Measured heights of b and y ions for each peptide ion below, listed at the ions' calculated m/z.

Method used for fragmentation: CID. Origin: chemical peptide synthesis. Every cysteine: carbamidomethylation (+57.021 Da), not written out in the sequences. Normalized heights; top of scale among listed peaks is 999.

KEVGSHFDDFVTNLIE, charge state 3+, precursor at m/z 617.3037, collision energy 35
179.110 (1) b3(2+), 251.137 (1) b5(2+), 258.145 (1) b2, 261.145 (37) y2, 319.666 (1) b6(2+), 357.213 (1) b3,
374.229 (5) y3, 393.201 (1) b7(2+), 414.235 (1) b4, 488.271 (6) y4, 501.267 (1) b5, 508.228 (5) b9(2+),
581.762 (5) b10(2+), 589.319 (15) y5, 631.296 (25) b11(2+), 638.326 (1) b6, 675.322 (1) y11(2+), 681.820 (16) b12(2+),
688.388 (3) y6, 718.838 (1) y12(2+), 738.841 (127) b13(2+), 747.349 (1) y13(2+), 785.394 (1) b7, 795.383 (725) b14(2+),
835.456 (1) y7, 851.925 (999) b15(2+), 861.404 (4) y15(2+), 900.421 (1) b8, 950.483 (1) y8, 1015.448 (1) b9,
1065.510 (1) y9, 1162.516 (1) b10, 1212.578 (1) y10, 1261.585 (1) b11

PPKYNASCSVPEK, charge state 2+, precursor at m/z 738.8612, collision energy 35
276.155 (30) y2, 323.208 (36) b3, 360.173 (3) y6(2+), 373.208 (635) y3, 379.695 (4) b7(2+), 403.689 (2) y7(2+),
459.711 (3) b8(2+), 472.277 (24) y4, 486.271 (36) b4, 496.229 (9) y9(2+), 503.227 (7) b9(2+), 552.761 (16) b10(2+),
559.309 (24) y5, 600.314 (27) b5, 601.287 (29) b11(2+), 641.808 (137) y11(2+), 665.808 (41) b12(2+), 671.351 (46) b6,
690.335 (298) y12(2+), 719.339 (35) y6, 758.383 (32) b7, 806.371 (43) y7, 877.408 (24) y8, 918.414 (26) b8,
991.451 (81) y9, 1005.446 (27) b9, 1104.514 (999) b10, 1154.515 (83) y10, 1282.610 (40) y11, 1330.610 (33) b12,
1379.662 (11) y12

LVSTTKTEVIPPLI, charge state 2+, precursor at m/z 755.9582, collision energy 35
213.160 (1) b2, 245.186 (4) y2, 300.192 (1) b3, 342.239 (44) y3, 366.219 (1) b7(2+), 401.239 (2) b4,
430.740 (1) b8(2+), 439.292 (818) y4, 480.274 (1) b9(2+), 502.287 (3) b5, 552.376 (44) y5, 585.342 (12) b11(2+),
606.366 (5) y11(2+), 630.382 (7) b6, 633.869 (22) b12(2+), 649.882 (7) y12(2+), 651.444 (5) y6, 690.411 (97) b13(2+),
699.416 (15) y13(2+), 731.430 (8) b7, 780.487 (4) y7, 860.472 (33) b8, 881.534 (9) y8, 959.541 (61) b9,
1009.629 (12) y9, 1072.625 (999) b10, 1110.677 (5) y10, 1169.678 (12) b11, 1211.725 (3) y11, 1266.730 (1) b12,
1298.757 (14) y12, 1379.814 (1) b13

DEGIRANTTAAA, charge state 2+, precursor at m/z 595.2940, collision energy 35
232.129 (26) y3, 245.077 (29) b2, 302.098 (42) b3, 333.177 (32) y4, 378.685 (4) b7(2+), 388.206 (17) y8(2+),
415.182 (48) b4, 429.209 (8) b8(2+), 434.225 (36) y5, 473.259 (50) y10(2+), 479.733 (31) b9(2+), 515.252 (447) b10(2+),
537.781 (31) y11(2+), 548.267 (31) y6, 550.770 (999) b11(2+), 571.283 (93) b5, 619.305 (59) y7, 642.321 (51) b6,
756.363 (81) b7, 775.406 (170) y8, 857.411 (91) b8, 888.490 (13) y9, 945.511 (55) y10, 958.459 (125) b9,
1029.496 (260) b10, 1074.554 (3) y11, 1100.533 (7) b11

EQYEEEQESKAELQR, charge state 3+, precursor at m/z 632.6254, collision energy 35
208.634 (8) y3(2+), 258.108 (36) b2, 273.156 (22) y4(2+), 303.178 (59) y2, 308.674 (34) y5(2+), 372.722 (52) y6(2+),
416.238 (311) y7(2+), 416.262 (311) y3, 421.172 (8) b3, 480.759 (155) y8(2+), 544.788 (351) y9(2+), 545.304 (351) y4,
550.214 (18) b4, 609.310 (617) y10(2+), 616.341 (221) y5, 640.768 (8) b10(2+), 673.831 (647) y11(2+), 676.286 (12) b11(2+),
679.257 (3) b5, 738.352 (839) y12(2+), 744.436 (11) y6, 797.349 (4) b13(2+), 808.300 (3) b6, 819.884 (999) y13(2+),
831.468 (9) y7, 861.379 (18) b14(2+), 960.511 (5) y8, 1065.401 (83) b8, 1088.569 (3) y9, 1152.433 (21) b9

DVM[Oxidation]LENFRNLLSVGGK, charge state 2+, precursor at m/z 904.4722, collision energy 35
261.156 (140) y3, 360.224 (194) y4, 362.138 (93) b3, 394.237 (21) y8(2+), 447.256 (540) y5, 472.288 (3) y9(2+),
475.222 (41) b4, 511.242 (21) b8(2+), 560.340 (232) y6, 568.264 (53) b9(2+), 602.844 (146) y11(2+), 604.265 (71) b5,
624.806 (106) b10(2+), 667.365 (49) y12(2+), 673.424 (86) y7, 681.348 (48) b11(2+), 718.308 (19) b6, 723.907 (117) y13(2+),
724.864 (85) b12(2+), 774.398 (20) b13(2+), 787.467 (136) y8, 797.424 (221) y14(2+), 802.909 (22) b14(2+), 846.959 (999) y15(2+),
865.376 (90) b7, 943.568 (157) y9, 1021.477 (107) b8, 1090.637 (161) y10, 1135.520 (97) b9, 1204.680 (405) y11,
1248.604 (239) b10, 1333.722 (229) y12, 1361.688 (800) b11, 1446.806 (97) y13, 1448.720 (284) b12, 1547.789 (637) b13,
1593.842 (14) y14, 1604.810 (189) b14, 1661.832 (145) b15

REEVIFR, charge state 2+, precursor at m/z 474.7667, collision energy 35
175.119 (440) y1, 257.635 (1) b4(2+), 286.151 (119) b2, 314.177 (1) b5(2+), 322.187 (94) y2, 332.195 (3) y5(2+),
415.194 (369) b3, 435.271 (106) y3, 514.262 (257) b4, 534.340 (532) y4, 627.346 (999) b5, 663.382 (407) y5,
774.414 (911) b6, 792.425 (548) y6

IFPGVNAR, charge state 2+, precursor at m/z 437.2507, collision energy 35
175.119 (3) y1, 230.137 (1) y4(2+), 246.156 (1) y2, 258.648 (1) y5(2+), 261.160 (350) b2, 307.174 (999) y6(2+),
358.213 (5) b3, 360.199 (7) y3, 380.709 (17) y7(2+), 415.234 (4) b4, 459.267 (6) y4, 514.302 (7) b5,
516.289 (17) y5, 613.342 (740) y6, 628.345 (1) b6, 699.382 (1) b7, 760.410 (3) y7

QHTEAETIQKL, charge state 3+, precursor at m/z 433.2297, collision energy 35
132.102 (72) y1, 184.090 (10) b3(2+), 251.173 (47) y4(2+), 260.197 (67) y2, 266.125 (18) b2, 284.130 (46) b5(2+),
301.697 (191) y5(2+), 348.651 (202) b6(2+), 366.219 (64) y6(2+), 367.172 (56) b3, 388.255 (273) y3, 399.175 (174) b7(2+),
401.737 (62) y7(2+), 455.717 (118) b8(2+), 466.258 (5) y8(2+), 496.215 (22) b4, 501.340 (128) y4, 516.782 (19) y9(2+),
519.746 (89) b9(2+), 567.252 (65) b5, 583.794 (999) b10(2+), 602.387 (149) y5, 696.295 (77) b6, 731.430 (5) y6,
797.342 (50) b7, 802.467 (7) y7, 910.427 (2) b8, 931.509 (1) y8, 1038.485 (10) b9

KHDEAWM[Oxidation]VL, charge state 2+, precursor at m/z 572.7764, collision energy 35
231.170 (98) y2, 266.161 (25) b2, 378.206 (66) y3, 381.188 (30) b3, 384.177 (5) b6(2+), 457.695 (514) b7(2+),
507.229 (999) b8(2+), 510.231 (48) b4, 564.285 (419) y4, 581.268 (41) b5, 635.322 (21) y5, 764.365 (23) y6,
767.347 (159) b6, 879.392 (24) y7, 914.383 (174) b7, 1013.451 (55) b8, 1016.451 (48) y8

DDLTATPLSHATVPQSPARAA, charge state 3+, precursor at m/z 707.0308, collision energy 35
231.061 (12) b2, 243.145 (18) y5(2+), 317.193 (20) y3, 344.145 (65) b3, 388.230 (22) y4, 399.217 (758) y8(2+),
445.193 (106) b4, 448.751 (69) y9(2+), 485.283 (155) y5, 499.275 (39) y10(2+), 516.230 (70) b5, 526.256 (45) b10(2+),
572.315 (273) y6, 603.323 (135) y12(2+), 612.299 (254) b12(2+), 617.278 (250) b6, 646.839 (37) y13(2+), 661.833 (999) b13(2+),
700.374 (37) y7, 710.359 (11) b14(2+), 714.330 (14) b7, 751.907 (452) y15(2+), 774.389 (79) b15(2+), 797.426 (690) y8,
802.431 (469) y16(2+), 817.905 (88) b16(2+), 827.415 (58) b8, 837.950 (647) y17(2+), 866.431 (44) b17(2+), 888.474 (549) y18(2+),
896.495 (64) y9, 901.950 (57) b18(2+), 914.447 (29) b9, 945.016 (62) y19(2+), 980.000 (47) b19(2+), 997.543 (31) y10,
1002.529 (10) y20(2+), 1015.519 (36) b20(2+), 1051.505 (10) b10, 1068.580 (29) y11, 1122.543 (7) b11, 1205.639 (21) y12,
1223.590 (45) b12, 1322.659 (373) b13, 1547.770 (1) b15, 1634.802 (2) b16